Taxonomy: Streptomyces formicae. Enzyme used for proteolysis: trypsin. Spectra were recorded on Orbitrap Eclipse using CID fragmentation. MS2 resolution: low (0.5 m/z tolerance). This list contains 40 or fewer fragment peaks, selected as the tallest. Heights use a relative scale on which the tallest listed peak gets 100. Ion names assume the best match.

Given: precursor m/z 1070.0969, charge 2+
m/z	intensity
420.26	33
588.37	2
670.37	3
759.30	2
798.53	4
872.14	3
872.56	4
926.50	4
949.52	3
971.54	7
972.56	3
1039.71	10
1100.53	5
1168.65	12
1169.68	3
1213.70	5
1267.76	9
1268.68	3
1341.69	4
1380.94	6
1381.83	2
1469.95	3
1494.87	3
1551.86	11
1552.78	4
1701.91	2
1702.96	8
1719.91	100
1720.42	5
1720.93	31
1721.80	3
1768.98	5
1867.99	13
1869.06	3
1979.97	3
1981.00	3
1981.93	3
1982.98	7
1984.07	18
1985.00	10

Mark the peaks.
1719.91 y15
420.26 b1
1867.99 b14
1168.65 y9
1551.86 y13
1039.71 y8
1267.76 y10
1702.96 y15-17
971.54 b7
1380.94 y11
1213.70 b9
1100.53 b8
1768.98 b13
1341.69 b10
926.50 y7
872.56 b6
1552.78 y13 13C
798.53 y6
1268.68 y10 13C
1469.95 b11
1169.68 y9 13C
1494.87 y12
1869.06 b14 13C
670.37 y5
972.56 b7 13C
588.37 b3
1701.91 y15-18
1381.83 y11 13C
759.30 b5

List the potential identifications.
(tmtpro)-DPAGNLVELQQWLVPR, probability 99%

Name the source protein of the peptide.
Putative lyase (KY5_8116, A0A291QNL3), residues 114 to 129.

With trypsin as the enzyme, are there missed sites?
Missed cleavages: none.

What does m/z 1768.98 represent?
Ion b13 is the peak at m/z 1768.98: the first 13 residues (DPAGNLVELQQWL), charge 1+.

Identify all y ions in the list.
y5, y6, y7, y8, y9, y10, y11, y12, y13 and y15.